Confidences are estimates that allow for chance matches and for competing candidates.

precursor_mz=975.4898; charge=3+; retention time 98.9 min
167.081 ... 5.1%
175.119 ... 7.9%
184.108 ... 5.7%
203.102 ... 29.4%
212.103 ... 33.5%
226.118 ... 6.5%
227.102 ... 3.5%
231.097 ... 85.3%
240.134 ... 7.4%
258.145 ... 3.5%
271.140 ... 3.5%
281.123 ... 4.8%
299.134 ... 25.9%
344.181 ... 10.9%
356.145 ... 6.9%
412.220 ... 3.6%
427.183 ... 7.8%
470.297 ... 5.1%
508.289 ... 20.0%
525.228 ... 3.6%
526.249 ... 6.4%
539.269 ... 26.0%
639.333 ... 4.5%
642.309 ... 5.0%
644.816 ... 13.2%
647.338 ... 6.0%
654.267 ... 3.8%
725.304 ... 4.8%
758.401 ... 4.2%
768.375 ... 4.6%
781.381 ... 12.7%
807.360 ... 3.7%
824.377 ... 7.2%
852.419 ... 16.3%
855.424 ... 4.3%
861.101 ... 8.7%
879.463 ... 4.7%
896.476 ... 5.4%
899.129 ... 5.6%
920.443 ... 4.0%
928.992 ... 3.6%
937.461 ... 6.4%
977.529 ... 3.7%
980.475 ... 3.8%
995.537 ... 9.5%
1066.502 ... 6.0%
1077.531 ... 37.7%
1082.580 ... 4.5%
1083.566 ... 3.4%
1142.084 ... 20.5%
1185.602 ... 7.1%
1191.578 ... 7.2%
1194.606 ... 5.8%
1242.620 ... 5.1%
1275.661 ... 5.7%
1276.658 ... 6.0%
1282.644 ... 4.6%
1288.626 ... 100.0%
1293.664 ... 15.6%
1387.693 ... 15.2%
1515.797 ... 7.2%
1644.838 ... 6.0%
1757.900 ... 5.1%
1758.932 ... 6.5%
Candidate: TELPNSPEEAVLEKVPNPQAGTDYAVR
Certainty: confident, 99%
PTMs: none; Molecular formula: C127H202N34O45; Monoisotopic mass: 2923.4563 Da; Precursor error: -3.0 ppm; Share of listed intensity explained: 82%; Bonds covered: 18 of 26; Protein: NADPH-dependent 7-cyano-7-deazaguanine reductase (queF, Q5LM10); Residues: 17-43; Organism: Ruegeria pomeroyi; Neutral mass: 2923.448 Da; Order not fixed by the main ion series: T1-E2, P7-A10, G21-D23, Y24-V26
Fragment ions: y1 (175.119); y4 (508.289); y7 (781.381); y8 (852.419); y9 (980.475); y10 (1077.531); y10++ (539.269); y11 (1191.578); y12 (1288.626); y12++ (644.816); y13 (1387.693); y14 (1515.797); y14++ (758.401); y15 (1644.838); y16 (1757.900); y16++ (879.463); y17++ (928.992); y21++ (1142.084); y22++ (1185.602); y23++ (1242.620); y24+++ (861.101); b2 (231.097); b3 (344.181); b6 (642.309); y24-NH3++ (1282.644); a2 (203.102); int PN-CO (184.108); int PN (212.103); int PQ (226.118); int PE (227.102); int EK-H2O (240.134); int EK (258.145); int PNS-H2O (281.123); int PNS (299.134); int PEE (356.145); int LPNS (412.220); int PEEA (427.183); int VLEK (470.297); int PNSPE (525.228); int PEEAV (526.249); int PEEAVL (639.333); int PNSPEE (654.267)

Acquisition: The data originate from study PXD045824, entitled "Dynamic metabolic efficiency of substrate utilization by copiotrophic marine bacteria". The study covers Alteromonas macleodii and Ruegeria pomeroyi DSS-3. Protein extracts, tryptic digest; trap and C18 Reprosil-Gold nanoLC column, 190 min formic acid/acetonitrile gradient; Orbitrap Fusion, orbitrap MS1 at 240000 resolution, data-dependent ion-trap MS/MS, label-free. The sample: strain: DSS-3; material: cells; medium: glucose + acetate. The digestion used trypsin. The spectra were recorded on Orbitrap Fusion.